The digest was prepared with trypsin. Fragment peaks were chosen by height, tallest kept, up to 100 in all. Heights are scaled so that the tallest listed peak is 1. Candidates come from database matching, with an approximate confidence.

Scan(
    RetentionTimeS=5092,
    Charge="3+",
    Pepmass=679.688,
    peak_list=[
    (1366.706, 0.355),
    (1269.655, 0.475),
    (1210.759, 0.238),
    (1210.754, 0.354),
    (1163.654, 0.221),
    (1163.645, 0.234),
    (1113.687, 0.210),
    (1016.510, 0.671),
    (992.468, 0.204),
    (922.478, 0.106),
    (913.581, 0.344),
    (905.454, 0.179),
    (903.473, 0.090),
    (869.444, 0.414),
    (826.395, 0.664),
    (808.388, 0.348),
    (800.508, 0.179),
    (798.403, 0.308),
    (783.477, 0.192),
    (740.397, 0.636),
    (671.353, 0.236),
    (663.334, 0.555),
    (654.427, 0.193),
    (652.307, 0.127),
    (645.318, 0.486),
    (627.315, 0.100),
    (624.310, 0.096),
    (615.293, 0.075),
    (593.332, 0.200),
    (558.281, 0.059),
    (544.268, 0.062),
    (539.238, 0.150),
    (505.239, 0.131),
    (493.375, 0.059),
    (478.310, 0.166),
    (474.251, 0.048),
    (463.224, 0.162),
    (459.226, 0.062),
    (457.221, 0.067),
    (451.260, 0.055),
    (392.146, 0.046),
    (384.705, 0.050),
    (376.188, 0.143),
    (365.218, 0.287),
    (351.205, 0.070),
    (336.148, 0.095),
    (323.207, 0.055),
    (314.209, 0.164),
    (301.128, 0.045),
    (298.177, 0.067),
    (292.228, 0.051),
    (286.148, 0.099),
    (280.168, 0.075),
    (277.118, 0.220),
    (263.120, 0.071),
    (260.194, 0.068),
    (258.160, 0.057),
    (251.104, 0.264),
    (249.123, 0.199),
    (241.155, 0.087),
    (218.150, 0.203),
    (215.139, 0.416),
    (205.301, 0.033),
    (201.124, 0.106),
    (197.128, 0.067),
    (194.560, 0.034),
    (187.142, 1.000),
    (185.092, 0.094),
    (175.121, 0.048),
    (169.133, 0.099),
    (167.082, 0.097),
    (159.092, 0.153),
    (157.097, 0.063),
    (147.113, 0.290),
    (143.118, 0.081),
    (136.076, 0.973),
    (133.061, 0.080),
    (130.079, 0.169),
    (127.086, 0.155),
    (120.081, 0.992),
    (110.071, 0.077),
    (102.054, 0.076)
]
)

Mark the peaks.
147.113  y1+
218.150  y2+
365.218  y3+
478.310  y4+
593.332  y5+
740.397  y6+
869.444  y7+
1016.510  y8+
1269.655  y11+
1366.706  y12+
215.139  b2+
314.209  b3+
671.353  b6+
922.478  b9+
201.124  y2-NH3+
197.128  b2-H2O+
905.454  b9-NH3+
187.142  a2+
157.097  internal GV
249.123  internal FE-CO
277.118  internal FE
301.128  internal WN
351.205  internal PPGV
376.188  internal VFE
392.146  internal EFD
457.221  internal VWNG
627.315  internal PPGVFE
102.054  imm E
120.081  imm F
159.092  imm W

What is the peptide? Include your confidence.
* TIVWNGPPGVFEFDIFAK, probability 99%

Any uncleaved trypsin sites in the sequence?
None.

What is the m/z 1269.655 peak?
The ion y11+ accounts for m/z 1269.655: the last 11 residues (PGVFEFDIFAK), charge 1+.

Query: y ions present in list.
y1, y2, y3, y4, y5, y6, y7, y8, y11 and y12.

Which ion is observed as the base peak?
Identity of m/z 187.142: a2+ - the first 2 residues (TI), charge 1+, minus CO.